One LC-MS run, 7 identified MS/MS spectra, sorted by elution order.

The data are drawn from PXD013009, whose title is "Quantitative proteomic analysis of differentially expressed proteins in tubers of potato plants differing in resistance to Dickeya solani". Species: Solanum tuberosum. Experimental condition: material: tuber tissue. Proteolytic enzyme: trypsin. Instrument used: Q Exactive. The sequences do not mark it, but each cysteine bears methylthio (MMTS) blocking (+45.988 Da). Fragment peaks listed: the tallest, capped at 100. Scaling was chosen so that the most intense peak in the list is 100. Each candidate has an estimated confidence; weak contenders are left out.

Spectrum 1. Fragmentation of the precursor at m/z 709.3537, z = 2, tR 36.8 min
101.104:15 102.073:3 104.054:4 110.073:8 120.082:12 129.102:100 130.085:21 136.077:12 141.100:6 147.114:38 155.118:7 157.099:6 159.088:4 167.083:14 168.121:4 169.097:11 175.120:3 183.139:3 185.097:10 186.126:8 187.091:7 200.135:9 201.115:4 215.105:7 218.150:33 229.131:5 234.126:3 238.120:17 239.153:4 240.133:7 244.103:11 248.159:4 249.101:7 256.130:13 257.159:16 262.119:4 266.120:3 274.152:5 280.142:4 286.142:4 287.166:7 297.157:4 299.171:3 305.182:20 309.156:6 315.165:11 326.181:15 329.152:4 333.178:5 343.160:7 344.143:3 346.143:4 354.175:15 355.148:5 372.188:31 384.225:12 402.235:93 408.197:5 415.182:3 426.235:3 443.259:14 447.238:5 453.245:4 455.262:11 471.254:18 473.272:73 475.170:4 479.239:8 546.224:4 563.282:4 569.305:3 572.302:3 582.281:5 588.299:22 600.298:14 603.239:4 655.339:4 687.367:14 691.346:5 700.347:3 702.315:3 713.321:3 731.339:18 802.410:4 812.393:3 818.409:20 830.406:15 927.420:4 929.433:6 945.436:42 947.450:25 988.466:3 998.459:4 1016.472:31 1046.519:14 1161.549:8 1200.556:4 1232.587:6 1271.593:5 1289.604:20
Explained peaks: 147.11 is y1 +K; 218.15 is y2 +A; 305.18 is y3 +S; 402.24 is y4 +P; 473.27 is y5 +A; 588.30 is y6 +D; 687.37 is y7 +V; 818.41 is y8 +M; 947.45 is y9 +E; 1046.52 is y10 +V; 1161.55 is y11 +D; 1232.59 is y12 +A; 1289.60 is y13 +G; 186.13 is b2 +KG; 257.16 is b3 +A; 372.19 is b4 +D; 471.25 is b5 +V; 600.30 is b6 +E; 731.34 is b7 +M; 830.41 is b8 +V; 945.44 is b9 +D; 1016.47 is b10 +A; 1200.56 is b12 +PS; 1271.59 is b13 +A; 129.10 is y1-H2O; 130.09 is y1-NH3; 384.23 is y4-H2O; 455.26 is y5-H2O; 929.43 is y9-H2O; 169.10 is b2-NH3; 239.15 is b3-H2O; 240.13 is b3-NH3; 354.18 is b4-H2O; 453.25 is b5-H2O; 812.39 is b8-H2O; 927.42 is b9-H2O; 998.46 is b10-H2O; 443.26 is a5; 572.30 is a6; 802.41 is a8; 700.35 is prec-H2O++; 215.11 is internal DV; 238.12 is internal APS-H2O; 256.13 is internal APS; 286.14 is internal ADV; 343.16 is internal GADV; 344.14 is internal DVE; 346.14 is internal MVD; 415.18 is internal ADVE; 104.05 is immonium M
Hits:
1) KGADVEMVDAPSAK [99%]
Theoretical neutral mass: 1416.6919 Da
Error: +0.7 ppm
Matched intensity: 75%

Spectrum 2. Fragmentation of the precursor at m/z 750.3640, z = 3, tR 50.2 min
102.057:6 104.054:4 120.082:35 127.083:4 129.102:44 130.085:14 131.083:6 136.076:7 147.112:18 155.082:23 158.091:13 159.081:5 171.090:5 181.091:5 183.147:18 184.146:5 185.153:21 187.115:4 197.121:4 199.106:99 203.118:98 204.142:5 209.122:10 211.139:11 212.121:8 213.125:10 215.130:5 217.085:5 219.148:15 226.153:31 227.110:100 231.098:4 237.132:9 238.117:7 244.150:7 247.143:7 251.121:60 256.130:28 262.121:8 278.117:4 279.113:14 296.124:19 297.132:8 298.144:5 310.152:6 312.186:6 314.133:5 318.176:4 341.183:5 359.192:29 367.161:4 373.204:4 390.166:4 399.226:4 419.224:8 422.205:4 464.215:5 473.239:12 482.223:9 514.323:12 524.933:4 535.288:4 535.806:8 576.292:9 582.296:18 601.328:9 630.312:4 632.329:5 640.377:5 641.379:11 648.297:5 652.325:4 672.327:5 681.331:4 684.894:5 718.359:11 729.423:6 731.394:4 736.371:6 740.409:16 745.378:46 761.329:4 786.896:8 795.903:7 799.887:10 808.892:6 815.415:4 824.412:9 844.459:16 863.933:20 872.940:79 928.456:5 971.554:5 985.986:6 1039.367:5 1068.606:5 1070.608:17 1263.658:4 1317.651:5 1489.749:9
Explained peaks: 147.11 is y1 +K; 359.19 is y3 +PD; 473.24 is y4 +N; 601.33 is y5 +K; 729.42 is y6 +K; 971.55 is y8 +EL; 1263.66 is y10 +YE; 632.33 is y10++; 1489.75 is y12 +PE; 745.38 is y12++; 795.90 is y13++ +T; 824.41 is y14++ +G; 872.94 is y15++ +P; 985.99 is y17++ +PE; 279.11 is b2 +FM; 129.10 is y1-H2O; 130.09 is y1-NH3; 341.18 is y3-H2O; 736.37 is y12-H2O++; 786.90 is y13-H2O++; 815.42 is y14-H2O++; 863.93 is y15-H2O++; 928.46 is y16-H2O++; 251.12 is a2; 238.12 is internal PGT-H2O; 256.13 is internal PGT; 390.17 is internal PEY; 482.22 is internal PEPGT; 761.33 is internal PEYEEL; 104.05 is immonium M; 120.08 is immonium F; 136.08 is immonium Y
Hits:
1) FMPEPGTPEYEELKKNPDK [99%]
Theoretical neutral mass: 2248.0722 Da
Error: -0.9 ppm
Matched intensity: 39%

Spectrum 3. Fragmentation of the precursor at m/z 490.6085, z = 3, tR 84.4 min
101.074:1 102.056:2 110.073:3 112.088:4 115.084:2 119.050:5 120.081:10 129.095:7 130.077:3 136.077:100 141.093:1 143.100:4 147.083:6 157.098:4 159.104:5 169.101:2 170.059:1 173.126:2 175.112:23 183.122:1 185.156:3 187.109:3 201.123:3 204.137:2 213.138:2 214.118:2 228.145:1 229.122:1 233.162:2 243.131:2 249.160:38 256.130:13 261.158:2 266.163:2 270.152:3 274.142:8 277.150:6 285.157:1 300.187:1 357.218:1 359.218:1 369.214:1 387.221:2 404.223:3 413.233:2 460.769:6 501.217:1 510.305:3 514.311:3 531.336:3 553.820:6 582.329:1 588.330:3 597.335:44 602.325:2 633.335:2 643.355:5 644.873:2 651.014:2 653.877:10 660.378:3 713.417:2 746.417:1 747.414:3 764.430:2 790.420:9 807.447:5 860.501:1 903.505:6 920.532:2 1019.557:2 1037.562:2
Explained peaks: 531.34 is y4; 660.38 is y5 +E; 807.45 is y6 +F; 404.22 is y6++; 920.53 is y7 +L; 460.77 is y7++; 510.31 is y8++ +V; 553.82 is y9++ +S; 597.34 is y10++ +S; 653.88 is y11++ +L; 514.31 is y4-NH3; 643.36 is y5-NH3; 790.42 is y6-NH3; 903.51 is y7-NH3; 588.33 is y10-H2O++; 644.87 is y11-H2O++; 249.16 is a2; 187.11 is internal SV; 201.12 is internal LS; 256.13 is internal SSV-H2O; 261.16 is internal LF; 274.14 is internal SSV; 387.22 is internal LSSV; 102.06 is immonium E; 112.09 is immonium R-NH3; 120.08 is immonium F; 136.08 is immonium Y
Hits:
1) YLSSVLFETVRR [99%]
Theoretical neutral mass: 1468.8038 Da
Error: -0.1 ppm
Matched intensity: 70%

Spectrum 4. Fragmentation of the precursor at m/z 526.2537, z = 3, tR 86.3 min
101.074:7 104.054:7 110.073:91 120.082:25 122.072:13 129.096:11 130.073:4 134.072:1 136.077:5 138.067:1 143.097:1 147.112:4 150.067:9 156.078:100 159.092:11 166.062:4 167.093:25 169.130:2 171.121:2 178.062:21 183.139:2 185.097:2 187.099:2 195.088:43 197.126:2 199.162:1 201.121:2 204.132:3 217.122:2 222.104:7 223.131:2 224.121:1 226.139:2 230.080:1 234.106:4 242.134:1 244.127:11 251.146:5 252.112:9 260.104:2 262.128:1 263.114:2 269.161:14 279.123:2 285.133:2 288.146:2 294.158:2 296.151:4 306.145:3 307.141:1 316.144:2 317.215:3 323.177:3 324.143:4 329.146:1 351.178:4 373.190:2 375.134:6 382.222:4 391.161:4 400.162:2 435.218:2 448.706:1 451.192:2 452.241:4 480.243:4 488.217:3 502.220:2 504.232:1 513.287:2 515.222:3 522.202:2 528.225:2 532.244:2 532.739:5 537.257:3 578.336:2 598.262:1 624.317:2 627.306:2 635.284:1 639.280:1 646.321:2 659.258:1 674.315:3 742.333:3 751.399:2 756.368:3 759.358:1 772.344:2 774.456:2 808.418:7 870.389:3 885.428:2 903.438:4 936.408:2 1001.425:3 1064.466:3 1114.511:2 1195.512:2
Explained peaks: 156.08 is y1 +H; 269.16 is y2 +L; 513.29 is y4 +ML; 756.37 is y6 +DQ; 903.44 is y7 +F; 195.09 is b2 +GH; 252.11 is b3 +G; 351.18 is b4 +V; 537.26 is b5 +W; 674.32 is b6 +H; 936.41 is b8 +FD; 1064.47 is b9 +Q; 532.74 is b9++; 1195.51 is b10 +M; 598.26 is b10++; 138.07 is y1-H2O; 624.32 is y5-NH3; 885.43 is y7-H2O; 167.09 is a2; 646.32 is a6; 260.10 is internal QM; 285.13 is internal HF; 294.16 is internal HGV; 296.15 is internal WH-CO; 324.14 is internal WH; 373.19 is internal QML; 375.13 is internal DQM; 391.16 is internal FDQ; 400.16 is internal HFD; 488.22 is internal DQML; 522.20 is internal FDQM; 104.05 is immonium M; 110.07 is immonium H; 120.08 is immonium F; 159.09 is immonium W
Hits:
1) GHGVWHFDQMLLH [99%]
Theoretical neutral mass: 1575.7405 Da
Error: -0.8 ppm
Matched intensity: 64%

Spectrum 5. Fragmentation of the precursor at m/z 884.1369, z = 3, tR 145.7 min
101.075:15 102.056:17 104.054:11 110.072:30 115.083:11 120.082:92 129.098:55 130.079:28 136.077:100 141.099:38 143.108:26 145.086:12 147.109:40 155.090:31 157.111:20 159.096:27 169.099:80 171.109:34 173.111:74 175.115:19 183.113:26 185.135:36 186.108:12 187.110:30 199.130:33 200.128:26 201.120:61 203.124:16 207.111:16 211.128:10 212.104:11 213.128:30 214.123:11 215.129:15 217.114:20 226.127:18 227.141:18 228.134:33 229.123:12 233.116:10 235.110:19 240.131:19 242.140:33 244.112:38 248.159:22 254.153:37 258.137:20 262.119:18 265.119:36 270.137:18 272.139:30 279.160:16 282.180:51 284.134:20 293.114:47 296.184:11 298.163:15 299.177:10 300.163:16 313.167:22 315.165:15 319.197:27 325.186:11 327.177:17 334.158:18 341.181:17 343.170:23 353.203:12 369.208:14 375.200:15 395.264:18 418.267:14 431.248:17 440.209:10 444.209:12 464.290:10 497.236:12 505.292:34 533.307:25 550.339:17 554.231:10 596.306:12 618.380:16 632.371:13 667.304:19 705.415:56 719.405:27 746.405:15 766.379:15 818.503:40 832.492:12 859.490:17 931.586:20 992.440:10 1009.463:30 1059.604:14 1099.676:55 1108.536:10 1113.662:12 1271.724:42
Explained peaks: 248.16 is y2 +TK; 319.20 is y3 +A; 418.27 is y4 +V; 505.29 is y5 +S; 618.38 is y6 +L; 705.42 is y7 +S; 818.50 is y8 +L; 931.59 is y9 +L; 1099.68 is y11 +PA; 550.34 is y11++; 1271.72 is y13 +GD; 293.11 is b2 +YE; 554.23 is b4 +FN; 667.30 is b5 +L; 766.38 is b6 +V; 1009.46 is b9 +DGA; 1108.54 is b10 +V; 201.12 is y4-NH3++; 992.44 is b9-NH3; 265.12 is a2; 228.13 is internal GAV; 282.18 is internal PAL; 395.26 is internal PALL; 102.06 is immonium E; 120.08 is immonium F; 136.08 is immonium Y
Hits:
1) YEFNLVDGAVATVGDPALLSLSVATK [99%]
Theoretical neutral mass: 2649.3901 Da
Error: -0.5 ppm
Matched intensity: 36%

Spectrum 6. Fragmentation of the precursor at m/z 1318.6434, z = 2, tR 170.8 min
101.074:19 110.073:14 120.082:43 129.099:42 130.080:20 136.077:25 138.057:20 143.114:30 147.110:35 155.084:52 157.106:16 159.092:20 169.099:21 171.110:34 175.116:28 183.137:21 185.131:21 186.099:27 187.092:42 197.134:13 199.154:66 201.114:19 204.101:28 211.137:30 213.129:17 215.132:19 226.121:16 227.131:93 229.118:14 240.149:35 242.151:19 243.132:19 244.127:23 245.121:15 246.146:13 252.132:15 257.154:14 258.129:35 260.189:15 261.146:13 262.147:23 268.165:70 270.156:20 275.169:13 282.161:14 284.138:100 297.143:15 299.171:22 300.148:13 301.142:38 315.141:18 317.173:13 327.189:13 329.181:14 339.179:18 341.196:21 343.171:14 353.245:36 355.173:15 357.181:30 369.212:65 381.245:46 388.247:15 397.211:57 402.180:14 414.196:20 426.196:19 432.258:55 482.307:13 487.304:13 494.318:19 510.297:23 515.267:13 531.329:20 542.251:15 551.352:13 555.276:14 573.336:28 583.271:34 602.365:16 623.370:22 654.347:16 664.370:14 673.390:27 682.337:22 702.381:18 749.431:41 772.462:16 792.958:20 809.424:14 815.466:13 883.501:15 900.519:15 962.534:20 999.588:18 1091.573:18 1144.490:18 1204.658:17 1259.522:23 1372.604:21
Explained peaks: 175.12 is y1 +R; 262.15 is y2 +S; 432.26 is y4 +GL; 531.33 is y5 +V; 602.37 is y6 +A; 749.43 is y7 +F; 1144.49 is y10 +MCD; 1259.52 is y11 +D; 1372.60 is y12 +I; 510.30 is b5; 623.37 is b6 +I; 245.12 is y2-NH3; 120.08 is immonium F
Hits:
1) ILPEGIGEVQEVIDMCDFAVGLSR [90%]
Theoretical neutral mass: 2635.2696 Da
Error: +1.0 ppm
Matched intensity: 14%

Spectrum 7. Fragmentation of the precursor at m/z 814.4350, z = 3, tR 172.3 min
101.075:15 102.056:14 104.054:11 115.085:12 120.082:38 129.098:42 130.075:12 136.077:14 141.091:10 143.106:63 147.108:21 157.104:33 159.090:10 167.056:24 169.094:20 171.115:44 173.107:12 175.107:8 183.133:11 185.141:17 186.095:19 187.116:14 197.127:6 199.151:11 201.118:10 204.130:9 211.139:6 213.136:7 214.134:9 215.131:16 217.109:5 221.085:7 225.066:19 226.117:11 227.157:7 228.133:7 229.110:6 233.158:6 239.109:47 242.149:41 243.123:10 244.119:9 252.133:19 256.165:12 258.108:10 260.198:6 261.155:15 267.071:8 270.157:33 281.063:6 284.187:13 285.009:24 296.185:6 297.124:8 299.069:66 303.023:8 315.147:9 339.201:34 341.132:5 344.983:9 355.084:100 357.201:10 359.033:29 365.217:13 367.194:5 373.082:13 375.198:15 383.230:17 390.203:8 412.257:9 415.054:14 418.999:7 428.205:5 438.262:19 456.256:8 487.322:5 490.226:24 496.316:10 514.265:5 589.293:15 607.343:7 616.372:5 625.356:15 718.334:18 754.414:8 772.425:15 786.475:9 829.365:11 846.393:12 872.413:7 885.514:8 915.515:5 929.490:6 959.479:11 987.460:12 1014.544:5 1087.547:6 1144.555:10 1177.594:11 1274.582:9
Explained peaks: 261.16 is y2 +NK; 375.20 is y3 +N; 490.23 is y4 +D; 589.29 is y5 +V; 718.33 is y6 +E; 846.39 is y7 +Q; 959.48 is y8 +L; 1087.55 is y9 +Q; 1144.56 is y10 +G; 171.12 is b2 +GI; 829.37 is y7-NH3; 102.06 is immonium E; 120.08 is immonium F
Hits:
1) GIIPATILEFLEGQLQEVDNNK [90%]
Theoretical neutral mass: 2440.2850 Da
Error: -0.7 ppm
Matched intensity: 15%